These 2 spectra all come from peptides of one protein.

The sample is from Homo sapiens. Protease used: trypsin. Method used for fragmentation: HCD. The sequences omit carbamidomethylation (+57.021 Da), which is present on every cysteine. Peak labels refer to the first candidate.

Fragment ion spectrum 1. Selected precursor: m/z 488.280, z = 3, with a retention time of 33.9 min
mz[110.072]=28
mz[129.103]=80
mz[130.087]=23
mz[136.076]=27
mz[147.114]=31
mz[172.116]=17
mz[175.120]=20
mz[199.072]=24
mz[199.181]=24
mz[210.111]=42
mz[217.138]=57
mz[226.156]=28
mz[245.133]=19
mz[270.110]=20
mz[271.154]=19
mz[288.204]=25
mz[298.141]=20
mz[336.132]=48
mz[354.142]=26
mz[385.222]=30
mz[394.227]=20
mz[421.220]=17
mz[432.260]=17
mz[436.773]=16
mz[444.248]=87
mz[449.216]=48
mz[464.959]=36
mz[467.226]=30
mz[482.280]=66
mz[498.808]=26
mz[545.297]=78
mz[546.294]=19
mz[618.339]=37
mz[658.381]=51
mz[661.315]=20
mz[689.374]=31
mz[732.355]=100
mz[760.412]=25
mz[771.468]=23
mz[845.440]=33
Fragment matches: 444.248 (y4), 129.103 (y1-H2O), 545.297 (y5), 482.280 (precursor-H2O 3+), 658.381 (y6), 336.132 (b3-H2O), 449.216 (b4-H2O), 147.114 (y1), 467.226 (b4), 110.072 (immonium H), 226.156 (int(PK)), 498.808 (y9 2+), 354.142 (b3), 199.072 (b2-H2O), 130.087 (y1-NH3), 771.468 (y7), 394.227 (b7-H2O 2+), 298.141 (int(PAE))
Possible sequences: {"ESHLPKLITPAEK": "99%"}

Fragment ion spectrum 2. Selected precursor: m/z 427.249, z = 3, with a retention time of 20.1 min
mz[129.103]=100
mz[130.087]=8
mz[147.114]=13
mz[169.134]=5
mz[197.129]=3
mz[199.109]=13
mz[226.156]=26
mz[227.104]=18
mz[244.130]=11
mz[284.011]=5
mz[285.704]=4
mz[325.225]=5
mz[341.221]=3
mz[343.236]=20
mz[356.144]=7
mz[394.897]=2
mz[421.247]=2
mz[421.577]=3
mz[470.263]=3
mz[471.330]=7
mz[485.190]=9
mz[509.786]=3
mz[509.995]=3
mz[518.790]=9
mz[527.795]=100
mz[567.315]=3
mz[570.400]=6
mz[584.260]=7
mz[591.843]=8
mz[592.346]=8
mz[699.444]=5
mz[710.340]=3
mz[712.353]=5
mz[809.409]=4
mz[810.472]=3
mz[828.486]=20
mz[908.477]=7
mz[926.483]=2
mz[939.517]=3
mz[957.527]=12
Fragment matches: 129.103 (y1-H2O), 527.795 (y9 2+), 226.156 (b2), 343.236 (y3), 828.486 (y7), 227.104 (int(PE)), 199.109 (int(PE-CO)), 147.114 (y1), 957.527 (y8), 485.190 (int(PEEE)), 518.790 (y9-H2O 2+), 592.346 (y10 2+ M+1), 130.087 (y1-NH3), 591.843 (y10 2+), 584.260 (int(PEEEV)), 471.330 (y4), 356.144 (int(PEE)), 570.400 (y5), 712.353 (int(PEEEVK)), 699.444 (y6), 325.225 (y3-H2O), 169.134 (int(PV-CO)), 285.704 (y5 2+), 809.409 (b7), 197.129 (int(PV)), 567.315 (b10 2+), 710.340 (b6), 470.263 (y8-H2O 2+), 810.472 (y7-H2O), 939.517 (y8-H2O), 341.221 (y6-H2O 2+), 421.577 (precursor-NH3 3+), 421.247 (precursor-H2O 3+), 394.897 (y10 3+)
Possible sequences: {"PKPEEEVKPVK": "99%"}

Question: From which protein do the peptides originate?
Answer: BRO1 domain-containing protein BROX (BROX, Q5VW32).

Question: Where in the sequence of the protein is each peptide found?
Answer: ESHLPKLITPAEK (159-171), PKPEEEVKPVK (386-396).

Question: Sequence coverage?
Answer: Sequence coverage: 24/411 residues, 6%.